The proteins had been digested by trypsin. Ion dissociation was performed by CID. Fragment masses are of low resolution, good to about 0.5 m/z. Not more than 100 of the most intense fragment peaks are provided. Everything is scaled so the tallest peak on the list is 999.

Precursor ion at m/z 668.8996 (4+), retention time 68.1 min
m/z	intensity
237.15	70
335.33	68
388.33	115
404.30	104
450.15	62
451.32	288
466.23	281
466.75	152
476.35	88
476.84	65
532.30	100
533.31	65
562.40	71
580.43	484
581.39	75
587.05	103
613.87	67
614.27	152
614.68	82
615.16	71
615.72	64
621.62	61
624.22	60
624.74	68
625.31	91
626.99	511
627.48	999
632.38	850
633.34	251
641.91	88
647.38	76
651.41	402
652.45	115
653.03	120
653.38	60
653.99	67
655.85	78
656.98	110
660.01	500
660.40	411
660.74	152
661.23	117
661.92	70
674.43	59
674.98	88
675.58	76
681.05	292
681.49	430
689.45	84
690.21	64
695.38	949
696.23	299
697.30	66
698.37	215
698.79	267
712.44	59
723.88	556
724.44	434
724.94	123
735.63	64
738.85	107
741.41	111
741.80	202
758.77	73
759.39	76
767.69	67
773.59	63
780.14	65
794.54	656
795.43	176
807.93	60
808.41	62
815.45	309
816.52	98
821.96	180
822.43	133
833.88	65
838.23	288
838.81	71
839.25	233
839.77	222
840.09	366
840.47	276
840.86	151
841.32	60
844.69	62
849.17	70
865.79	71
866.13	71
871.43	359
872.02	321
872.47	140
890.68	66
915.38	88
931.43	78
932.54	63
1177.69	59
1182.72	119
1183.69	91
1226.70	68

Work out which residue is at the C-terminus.
K, that is, lysine.

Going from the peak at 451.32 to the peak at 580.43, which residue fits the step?
Spacing 129.11 -> glutamate (E), residue mass 129.04.

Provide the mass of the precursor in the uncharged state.
2671.569 Da = 4 × (m/z − 1.00728).

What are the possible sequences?
(tmtpro)-VLDGPEK(tmtpro)VPVVHVDEK(tmtpro)
Confidence: near certain

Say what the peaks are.
- y1, 451.32
- y2, 580.43
- y3, 695.38
- y4, 794.54
- y5, 931.43
- y5^2, 466.23
- y8, 1226.70
- y8^2, 613.87
- y13^3, 681.49
- b1, 404.30
- b3, 632.38
- b4, 689.45
- b6, 915.38
- b7^2, 674.43
- b8^2, 723.88
- b10^2, 821.96
- b11^2, 871.43
- b13^3, 660.40
- y2-H2O, 562.40
- y2+i, 581.39
- b3+i, 633.34
- y3+i, 696.23
- y4+i, 795.43